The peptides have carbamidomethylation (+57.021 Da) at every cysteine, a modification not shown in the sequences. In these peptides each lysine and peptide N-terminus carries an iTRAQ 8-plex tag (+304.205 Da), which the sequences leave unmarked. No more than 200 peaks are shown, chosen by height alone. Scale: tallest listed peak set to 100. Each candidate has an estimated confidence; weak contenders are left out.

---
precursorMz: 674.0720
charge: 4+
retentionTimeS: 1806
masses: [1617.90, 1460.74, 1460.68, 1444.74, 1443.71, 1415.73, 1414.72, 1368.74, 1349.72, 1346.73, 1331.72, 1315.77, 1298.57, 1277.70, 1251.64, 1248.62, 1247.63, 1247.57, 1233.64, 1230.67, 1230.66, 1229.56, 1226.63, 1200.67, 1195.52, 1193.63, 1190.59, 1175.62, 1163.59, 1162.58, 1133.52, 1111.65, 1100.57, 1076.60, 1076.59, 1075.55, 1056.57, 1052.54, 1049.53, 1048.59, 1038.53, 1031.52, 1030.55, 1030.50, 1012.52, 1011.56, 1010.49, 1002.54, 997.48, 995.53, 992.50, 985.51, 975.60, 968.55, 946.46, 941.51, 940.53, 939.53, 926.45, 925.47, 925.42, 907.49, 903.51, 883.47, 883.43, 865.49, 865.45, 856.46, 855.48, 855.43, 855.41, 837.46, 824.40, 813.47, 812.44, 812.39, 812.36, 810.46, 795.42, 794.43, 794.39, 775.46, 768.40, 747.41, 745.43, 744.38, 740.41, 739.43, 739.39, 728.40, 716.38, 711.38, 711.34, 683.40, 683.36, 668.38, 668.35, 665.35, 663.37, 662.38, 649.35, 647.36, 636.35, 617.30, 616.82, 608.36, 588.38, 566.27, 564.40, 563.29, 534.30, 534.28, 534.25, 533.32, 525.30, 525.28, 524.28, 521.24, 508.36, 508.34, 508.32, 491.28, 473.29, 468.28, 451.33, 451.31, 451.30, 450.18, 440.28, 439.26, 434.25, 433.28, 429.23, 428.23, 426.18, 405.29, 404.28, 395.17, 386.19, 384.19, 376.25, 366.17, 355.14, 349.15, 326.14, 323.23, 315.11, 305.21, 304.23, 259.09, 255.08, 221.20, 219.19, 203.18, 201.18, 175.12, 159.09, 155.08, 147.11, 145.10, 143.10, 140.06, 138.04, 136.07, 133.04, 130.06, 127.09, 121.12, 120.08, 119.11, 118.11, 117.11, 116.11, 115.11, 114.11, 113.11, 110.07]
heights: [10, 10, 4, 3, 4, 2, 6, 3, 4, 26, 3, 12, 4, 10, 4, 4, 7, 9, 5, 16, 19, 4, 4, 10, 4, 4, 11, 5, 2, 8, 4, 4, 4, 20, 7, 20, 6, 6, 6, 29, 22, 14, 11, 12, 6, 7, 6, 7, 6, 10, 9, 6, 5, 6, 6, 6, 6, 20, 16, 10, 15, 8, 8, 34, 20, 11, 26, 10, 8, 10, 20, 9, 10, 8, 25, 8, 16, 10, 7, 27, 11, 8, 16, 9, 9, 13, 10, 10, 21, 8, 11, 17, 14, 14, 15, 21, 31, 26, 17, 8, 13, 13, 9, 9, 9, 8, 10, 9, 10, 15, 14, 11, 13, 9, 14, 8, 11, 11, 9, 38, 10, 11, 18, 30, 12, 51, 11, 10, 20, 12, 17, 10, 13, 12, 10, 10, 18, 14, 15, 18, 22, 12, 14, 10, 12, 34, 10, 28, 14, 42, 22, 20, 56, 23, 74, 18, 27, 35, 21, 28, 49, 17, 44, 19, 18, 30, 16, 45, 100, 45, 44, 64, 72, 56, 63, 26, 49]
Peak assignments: 113.11 [reporter ion]; 114.11 [reporter ion]; 115.11 [reporter ion]; 116.11 [reporter ion]; 117.11 [reporter ion]; 118.11 [reporter ion]; 119.11 [reporter ion]; 121.12 [reporter ion]; 133.04 [immonium C(cam)]; 136.07 [immonium Y]; 159.09 [immonium W]; 305.21 [cleaved tag]; 315.11 [internal-CGP]; 384.19 [internal-PTGQ]; 440.28 [a1]; 451.31 [y1]; 468.28 [b1]; 508.34 [y2]; 525.30 [b2]; 616.82 [y10-H2O^2]; 617.30 [y10-NH3^2]; 668.38 [y3]; 683.36 [a3]; 711.38 [b3]; 739.39 [y4]; 794.43 [b4-H2O]; 795.42 [b4-H2O iso1]; 810.46 [y5]; 812.44 [b4]; 855.48 [a5]; 865.45 [b5-H2O]; 883.47 [b5]; 941.51 [y16^2]; 995.53 [y7]; 1002.54 [a6]; 1012.52 [b6-H2O]; 1030.55 [b6]; 1162.58 [a7]; 1163.59 [a7 iso1]; 1175.62 [y9-H2O]; 1190.59 [b7]; 1193.63 [y9]; 1229.56 [b8-H2O]; 1233.64 [y10-NH3]; 1247.57 [b8]; 1331.72 [y11-H2O]; 1349.72 [y11]; 1415.73 [a10]; 1443.71 [b10]; 1444.74 [b10 iso1]
Peptide call: YGWTAFCGPVGPTGQAACGK
Confidence: 0.99
Not ruled out: nothing close
PTMs: only the fixed ones; Chemical formula: C106[13C]14H181N31[15N]2O33S2; Cleavages seen: 17 of 19; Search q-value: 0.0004; Observed mass: 2692.259 Da; Order not shown by the fragments: P12-T13, G14-Q15

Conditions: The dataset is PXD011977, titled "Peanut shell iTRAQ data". Derived from Arachis hypogaea. Sample details: run type: fraction series; material: shell; extract: high-pH reversed-phase peptide fraction; itraq channels: mixed treatment conditions. The digest was prepared with trypsin. The measurements were made on TripleTOF 5600.